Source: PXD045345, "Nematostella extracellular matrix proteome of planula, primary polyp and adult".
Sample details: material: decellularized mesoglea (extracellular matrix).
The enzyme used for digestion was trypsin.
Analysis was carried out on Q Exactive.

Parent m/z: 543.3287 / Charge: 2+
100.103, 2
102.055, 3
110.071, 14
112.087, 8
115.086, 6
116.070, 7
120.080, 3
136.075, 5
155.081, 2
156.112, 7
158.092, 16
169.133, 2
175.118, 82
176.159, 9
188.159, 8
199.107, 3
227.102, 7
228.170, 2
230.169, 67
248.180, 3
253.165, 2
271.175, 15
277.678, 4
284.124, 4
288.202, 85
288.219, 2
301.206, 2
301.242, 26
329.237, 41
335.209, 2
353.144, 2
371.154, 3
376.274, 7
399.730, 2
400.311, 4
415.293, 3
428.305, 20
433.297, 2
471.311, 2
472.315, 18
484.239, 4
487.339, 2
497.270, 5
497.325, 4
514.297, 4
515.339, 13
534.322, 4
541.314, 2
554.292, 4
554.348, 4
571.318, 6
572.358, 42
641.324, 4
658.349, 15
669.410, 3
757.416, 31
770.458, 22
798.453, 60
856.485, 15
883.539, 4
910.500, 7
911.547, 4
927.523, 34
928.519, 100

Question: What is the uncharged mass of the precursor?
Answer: Mass (neutral) 1084.643 Da, computed as (m/z − 1.00728) × 2.

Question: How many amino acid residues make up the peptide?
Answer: 8 residues long.

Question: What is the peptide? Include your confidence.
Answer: (tmt)-VVSGPELR (prob. 0.99)

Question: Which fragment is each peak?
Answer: imm E 102.055, imm R-NH3 112.087, int GP 155.081, y1-NH3 158.092, y1 175.118, int PE-CO 199.107, int PE 227.102, tag ion 230.169, y2-NH3 271.175, int GPE 284.124, y2 288.202, a1 301.242, b1 329.237, int SGPE 371.154, a2 400.311, b2 428.305, a3 487.339, y4-NH3 497.270, b3-H2O 497.325, y4 514.297, b3 515.339, prec-H2O++ 534.322, y5-NH3 554.292, b4-H2O 554.348, y5 571.318, b4 572.358, y6-NH3 641.324, y6 658.349, b5 669.410, y7 757.416, a6 770.458, b6 798.453

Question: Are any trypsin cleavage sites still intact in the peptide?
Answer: No missed sites.

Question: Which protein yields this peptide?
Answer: HEPN domain-containing protein (NEMVEDRAFT_v1g247395, A7STX9), residues 1570 to 1577.